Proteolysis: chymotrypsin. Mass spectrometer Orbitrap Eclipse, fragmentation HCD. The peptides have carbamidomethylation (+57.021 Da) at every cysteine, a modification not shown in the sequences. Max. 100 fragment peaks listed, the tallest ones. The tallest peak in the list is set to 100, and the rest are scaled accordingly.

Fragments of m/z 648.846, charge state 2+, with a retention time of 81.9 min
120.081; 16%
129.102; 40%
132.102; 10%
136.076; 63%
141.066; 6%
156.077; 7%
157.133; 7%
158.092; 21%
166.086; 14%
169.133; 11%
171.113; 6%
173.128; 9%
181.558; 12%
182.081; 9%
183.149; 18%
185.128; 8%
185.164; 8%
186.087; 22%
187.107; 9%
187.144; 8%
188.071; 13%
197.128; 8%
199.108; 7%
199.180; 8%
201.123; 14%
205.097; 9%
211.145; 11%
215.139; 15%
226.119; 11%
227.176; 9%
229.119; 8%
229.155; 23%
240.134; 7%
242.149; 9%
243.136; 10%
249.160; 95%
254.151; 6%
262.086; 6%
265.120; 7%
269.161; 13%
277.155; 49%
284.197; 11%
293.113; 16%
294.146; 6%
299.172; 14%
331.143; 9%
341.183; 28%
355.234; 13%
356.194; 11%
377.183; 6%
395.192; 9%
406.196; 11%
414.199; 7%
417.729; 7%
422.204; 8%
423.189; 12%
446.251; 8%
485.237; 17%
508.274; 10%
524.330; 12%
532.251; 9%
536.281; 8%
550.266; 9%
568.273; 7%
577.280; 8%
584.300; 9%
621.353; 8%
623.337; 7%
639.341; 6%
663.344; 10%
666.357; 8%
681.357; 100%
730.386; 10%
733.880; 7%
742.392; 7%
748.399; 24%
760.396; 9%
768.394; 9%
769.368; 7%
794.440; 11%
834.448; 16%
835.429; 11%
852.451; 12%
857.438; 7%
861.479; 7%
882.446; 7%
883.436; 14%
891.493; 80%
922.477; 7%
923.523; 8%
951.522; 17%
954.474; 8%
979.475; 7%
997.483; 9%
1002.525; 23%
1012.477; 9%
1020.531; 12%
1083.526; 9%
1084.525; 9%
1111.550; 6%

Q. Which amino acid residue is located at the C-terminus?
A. That is leucine or isoleucine (L/I).

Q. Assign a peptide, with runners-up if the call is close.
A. {"LYEPLPVESHL": "very high"}

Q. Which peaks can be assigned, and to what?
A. y1 = 132.102 | y2 = 269.161 | y3 = 356.194 | y4 = 485.237 | y5 = 584.300 | y6 = 681.357 | y6^2 = 341.183 | y7 = 794.440 | y8 = 891.493 | y8^2 = 446.251 | y9 = 1020.531 | b2 = 277.155 | b3 = 406.196 | y6-18 = 663.344 | y9-18 = 1002.525 | a2 = 249.160 | PVESH internal = 550.266 | PLPVES internal = 623.337 | immonium Y = 136.076